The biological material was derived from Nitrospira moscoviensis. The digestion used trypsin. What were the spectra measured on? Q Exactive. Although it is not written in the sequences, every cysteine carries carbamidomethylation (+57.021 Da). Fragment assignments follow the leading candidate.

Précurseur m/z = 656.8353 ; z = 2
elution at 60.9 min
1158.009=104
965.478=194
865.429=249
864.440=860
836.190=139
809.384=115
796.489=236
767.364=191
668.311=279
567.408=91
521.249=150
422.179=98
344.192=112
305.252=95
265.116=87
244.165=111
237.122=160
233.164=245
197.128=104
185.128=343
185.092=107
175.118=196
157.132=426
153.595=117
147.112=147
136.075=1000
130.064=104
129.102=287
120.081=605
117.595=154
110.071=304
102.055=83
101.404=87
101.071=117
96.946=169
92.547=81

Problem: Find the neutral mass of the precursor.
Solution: The calculation (m/z − 1.00728) × 2 returns 1311.656 Da.

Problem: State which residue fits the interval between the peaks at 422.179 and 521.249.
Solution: gap=99.070; residue=valine (V); residue mass=99.068

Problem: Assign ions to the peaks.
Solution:
175.118: y1
422.179: y3
521.249: y4
668.311: y5
864.440: y7
965.478: y8
185.128: b2
157.132: a2
197.128: PV internal
237.122: YT-CO internal
265.116: YT internal
120.081: imm(F)
136.075: imm(Y)

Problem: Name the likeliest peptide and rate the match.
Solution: ALYTPVFVCSR 0.99

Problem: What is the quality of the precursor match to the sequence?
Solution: -6.5 ppm, based on a calculated m/z of 656.8395.

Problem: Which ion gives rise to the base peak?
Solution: The signal at m/z 136.075 corresponds to imm(Y), namely the immonium ion of tyrosine.

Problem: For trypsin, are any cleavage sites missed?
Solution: None were missed.